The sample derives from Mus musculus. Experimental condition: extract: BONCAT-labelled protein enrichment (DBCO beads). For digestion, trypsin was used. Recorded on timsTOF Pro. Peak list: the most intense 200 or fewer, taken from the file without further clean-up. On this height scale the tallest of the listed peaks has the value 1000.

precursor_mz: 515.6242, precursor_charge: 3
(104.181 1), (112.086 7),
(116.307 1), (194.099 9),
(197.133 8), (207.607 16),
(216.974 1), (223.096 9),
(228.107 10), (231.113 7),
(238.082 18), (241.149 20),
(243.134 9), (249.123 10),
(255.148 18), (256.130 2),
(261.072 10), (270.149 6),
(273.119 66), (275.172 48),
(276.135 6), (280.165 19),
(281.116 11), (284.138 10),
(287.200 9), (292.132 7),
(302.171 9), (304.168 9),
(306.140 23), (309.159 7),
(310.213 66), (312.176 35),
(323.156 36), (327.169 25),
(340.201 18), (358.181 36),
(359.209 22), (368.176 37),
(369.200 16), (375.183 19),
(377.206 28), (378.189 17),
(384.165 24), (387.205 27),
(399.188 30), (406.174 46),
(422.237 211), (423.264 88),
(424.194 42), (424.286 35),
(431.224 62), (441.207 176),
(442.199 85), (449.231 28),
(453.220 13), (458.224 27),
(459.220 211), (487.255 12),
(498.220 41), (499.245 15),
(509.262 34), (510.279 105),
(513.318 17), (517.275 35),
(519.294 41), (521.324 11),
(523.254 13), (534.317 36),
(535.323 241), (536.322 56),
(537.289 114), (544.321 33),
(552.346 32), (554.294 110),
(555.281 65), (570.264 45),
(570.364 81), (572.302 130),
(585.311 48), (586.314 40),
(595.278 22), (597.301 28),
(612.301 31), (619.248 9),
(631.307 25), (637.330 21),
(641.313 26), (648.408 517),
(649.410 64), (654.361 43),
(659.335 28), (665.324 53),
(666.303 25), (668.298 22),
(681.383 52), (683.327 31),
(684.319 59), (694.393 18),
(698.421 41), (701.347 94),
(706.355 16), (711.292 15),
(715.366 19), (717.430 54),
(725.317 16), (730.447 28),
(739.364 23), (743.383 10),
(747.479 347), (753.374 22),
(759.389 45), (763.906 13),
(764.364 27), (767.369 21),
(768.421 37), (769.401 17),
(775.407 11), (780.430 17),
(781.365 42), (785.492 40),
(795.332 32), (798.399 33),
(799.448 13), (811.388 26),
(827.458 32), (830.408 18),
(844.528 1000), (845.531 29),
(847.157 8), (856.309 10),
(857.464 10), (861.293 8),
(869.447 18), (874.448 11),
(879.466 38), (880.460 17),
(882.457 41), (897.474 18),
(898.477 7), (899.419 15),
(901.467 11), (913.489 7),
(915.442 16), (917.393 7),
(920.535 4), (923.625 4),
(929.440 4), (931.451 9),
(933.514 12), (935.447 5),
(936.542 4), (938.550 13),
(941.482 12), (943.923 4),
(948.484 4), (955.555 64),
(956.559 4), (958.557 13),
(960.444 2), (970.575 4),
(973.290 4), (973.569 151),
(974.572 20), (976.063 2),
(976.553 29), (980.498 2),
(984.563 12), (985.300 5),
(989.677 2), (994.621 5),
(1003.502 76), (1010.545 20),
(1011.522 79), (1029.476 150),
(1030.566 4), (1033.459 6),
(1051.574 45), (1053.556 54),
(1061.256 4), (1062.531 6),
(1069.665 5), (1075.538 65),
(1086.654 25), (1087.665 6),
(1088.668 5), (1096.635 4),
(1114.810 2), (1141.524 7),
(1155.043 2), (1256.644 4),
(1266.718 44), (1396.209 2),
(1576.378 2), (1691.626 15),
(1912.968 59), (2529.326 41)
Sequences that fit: {"SVGNTIEPVILFQK": "99%"}
PTMs: none
Formula: C71H117N17O21
Precursor error: -6.6 ppm
Organism: Mus musculus
Observed mass: 1543.851 Da
Fragment ions: 243.134: int. IE | 273.119: int. GNT | 275.172: y2 | 276.135: int. FQ | 310.213: int. PVI | 422.237: y3 | 431.224: a5 | 441.207: b5-H2O | 442.199: b5-NH3 | 458.224: int. NTIE | 459.220: b5 | 535.323: y4 | 536.322: y4 isotope | 554.294: b6-H2O | 555.281: b6-NH3 | 570.364: int. PVILF | 572.302: b6 | 648.408: y5 | 649.410: y5 isotope | 683.327: b7-H2O | 684.319: b7-NH3 | 698.421: int. PVILFQ | 701.347: b7 | 730.447: y6-NH3 | 747.479: y6 | 781.365: b8-NH3 | 798.399: b8 | 844.528: y7 | 845.531: y7 isotope | 879.466: b9-H2O | 897.474: b9 | 898.477: b9 isotope | 955.555: y8-H2O | 956.559: y8-H2O isotope | 973.569: y8 | 974.572: y8 isotope | 1010.545: b10 | 1086.654: y9 | 1087.665: y9 isotope | 1088.668: y9 2nd isotope